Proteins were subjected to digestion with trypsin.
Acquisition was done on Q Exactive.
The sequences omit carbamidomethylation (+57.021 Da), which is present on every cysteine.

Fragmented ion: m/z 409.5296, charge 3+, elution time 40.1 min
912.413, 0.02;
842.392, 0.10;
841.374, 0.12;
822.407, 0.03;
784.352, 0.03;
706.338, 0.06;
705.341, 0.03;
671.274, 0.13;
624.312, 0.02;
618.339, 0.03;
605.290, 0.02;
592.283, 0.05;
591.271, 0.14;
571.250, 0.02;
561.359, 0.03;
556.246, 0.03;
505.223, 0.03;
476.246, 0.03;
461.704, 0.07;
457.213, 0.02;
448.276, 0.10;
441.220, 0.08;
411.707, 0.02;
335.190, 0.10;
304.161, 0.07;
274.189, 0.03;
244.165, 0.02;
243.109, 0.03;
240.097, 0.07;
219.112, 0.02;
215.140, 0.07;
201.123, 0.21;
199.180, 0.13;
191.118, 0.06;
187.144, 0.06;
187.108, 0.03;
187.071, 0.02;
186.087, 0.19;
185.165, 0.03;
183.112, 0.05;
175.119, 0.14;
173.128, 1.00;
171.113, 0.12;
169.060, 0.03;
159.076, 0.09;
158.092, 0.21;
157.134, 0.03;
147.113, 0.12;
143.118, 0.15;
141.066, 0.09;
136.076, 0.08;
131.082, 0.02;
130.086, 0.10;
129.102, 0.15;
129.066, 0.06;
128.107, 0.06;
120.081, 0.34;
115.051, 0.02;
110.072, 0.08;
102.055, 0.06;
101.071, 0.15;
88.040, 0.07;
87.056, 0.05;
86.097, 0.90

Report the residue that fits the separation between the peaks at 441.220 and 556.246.
The gap comes to 115.026. The residue that fits is aspartate (D), residue mass 115.027.

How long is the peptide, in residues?
It contains 11 residues.

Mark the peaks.
175.119 -> y1 +R, 304.161 -> y2 +E, 441.220 -> y3 +H, 556.246 -> y4 +D, 671.274 -> y5 +D, 784.352 -> y6 +L, 841.374 -> y7 +G, 912.413 -> y8 +A, 201.123 -> b2 +TV, 158.092 -> y1-NH3, 505.223 -> y9-NH3++, 183.112 -> b2-H2O, 173.128 -> a2, 101.071 -> int(AG-CO), 129.066 -> int(AG), 143.118 -> int(GL-CO), 171.113 -> int(GL), 186.087 -> int(NA), 243.109 -> int(NAG), 86.097 -> imm. L/I, 87.056 -> imm. N, 88.040 -> imm. D, 102.055 -> imm. E, 110.072 -> imm. H

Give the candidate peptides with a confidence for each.
TVNAGLDDHER
Match confidence: 99%

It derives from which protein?
AMP-dependent synthetase/ligase domain-containing protein (THAPSDRAFT_25042, B8CDL6, Thalassiosira pseudonana), residues 505 to 515; number of other genes with the same peptide: 1.

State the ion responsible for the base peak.
The peak at m/z 173.128 is a2: the first 2 residues (TV), charge 1+, minus CO.

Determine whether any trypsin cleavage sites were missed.
None.